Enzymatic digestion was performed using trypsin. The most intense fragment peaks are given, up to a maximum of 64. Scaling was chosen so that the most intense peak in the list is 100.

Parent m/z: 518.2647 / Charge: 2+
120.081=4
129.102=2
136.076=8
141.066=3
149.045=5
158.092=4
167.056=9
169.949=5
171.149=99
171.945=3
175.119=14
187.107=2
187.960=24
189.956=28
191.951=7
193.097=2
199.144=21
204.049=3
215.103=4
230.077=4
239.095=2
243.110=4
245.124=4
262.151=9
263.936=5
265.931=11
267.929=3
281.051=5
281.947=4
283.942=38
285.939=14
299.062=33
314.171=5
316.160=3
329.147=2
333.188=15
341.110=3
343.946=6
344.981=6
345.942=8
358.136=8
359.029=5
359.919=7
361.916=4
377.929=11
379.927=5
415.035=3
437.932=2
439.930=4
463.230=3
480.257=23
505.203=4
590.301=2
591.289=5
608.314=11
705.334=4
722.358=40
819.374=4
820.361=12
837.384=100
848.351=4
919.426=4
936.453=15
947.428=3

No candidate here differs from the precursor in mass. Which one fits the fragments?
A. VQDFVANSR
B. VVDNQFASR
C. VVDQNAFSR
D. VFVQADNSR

Final answer: B, VVDNQFASR.

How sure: 0.99
Peak labels: F immonium = 120.081 | y_1-NH3 = 158.092 | a_2 = 171.149 | y_1 = 175.119 | VD-CO internal = 187.107 | b_2 = 199.144 | VD internal = 215.103 | DN internal = 230.077 | NQ internal = 243.110 | y_2-NH3 = 245.124 | y_2 = 262.151 | b_3 = 314.171 | y_3-NH3 = 316.160 | VDN internal = 329.147 | y_3 = 333.188 | DNQ internal = 358.136 | y_4-NH3 = 463.230 | y_4 = 480.257 | DNQF internal = 505.203 | y_5-H2O = 590.301 | y_5-NH3 = 591.289 | y_5 = 608.314 | y_6-NH3 = 705.334 | y_6 = 722.358 | y_7-H2O = 819.374 | y_7-NH3 = 820.361 | y_7 = 837.384 | y_8-NH3 = 919.426 | y_8 = 936.453